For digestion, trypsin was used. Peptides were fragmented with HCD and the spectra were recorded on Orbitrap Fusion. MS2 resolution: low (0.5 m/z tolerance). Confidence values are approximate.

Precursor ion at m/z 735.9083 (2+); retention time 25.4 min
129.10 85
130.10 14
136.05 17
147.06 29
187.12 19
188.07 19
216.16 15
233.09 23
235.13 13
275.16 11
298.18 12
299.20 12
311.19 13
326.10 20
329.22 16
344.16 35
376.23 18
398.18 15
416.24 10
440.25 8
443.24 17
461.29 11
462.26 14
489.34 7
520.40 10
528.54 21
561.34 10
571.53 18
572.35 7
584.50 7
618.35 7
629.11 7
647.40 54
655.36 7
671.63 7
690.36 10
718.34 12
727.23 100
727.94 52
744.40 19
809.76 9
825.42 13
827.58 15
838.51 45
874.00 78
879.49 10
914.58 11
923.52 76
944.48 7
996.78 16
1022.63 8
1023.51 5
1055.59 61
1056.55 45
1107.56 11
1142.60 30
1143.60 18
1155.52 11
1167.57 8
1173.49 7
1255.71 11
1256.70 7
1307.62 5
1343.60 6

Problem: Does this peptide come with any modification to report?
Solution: None to report.

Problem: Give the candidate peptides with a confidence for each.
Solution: QSLSPMSQRPVLK (prob. 98%)

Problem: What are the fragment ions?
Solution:
- y(1)-H2O, 129.10
- y(1), 147.06
- b(2), 216.16
- b(3)-H2O, 311.19
- b(3), 329.22
- b(4)-H2O, 398.18
- b(4), 416.24
- y(9)^2, 528.54
- p-H2O^2, 727.23
- y(7), 827.58
- y(9), 1055.59
- y(9) isotope, 1056.55
- y(10), 1142.60
- y(10) isotope, 1143.60
- y(11), 1255.71
- y(11) isotope, 1256.70
- b(12)-NH3, 1307.62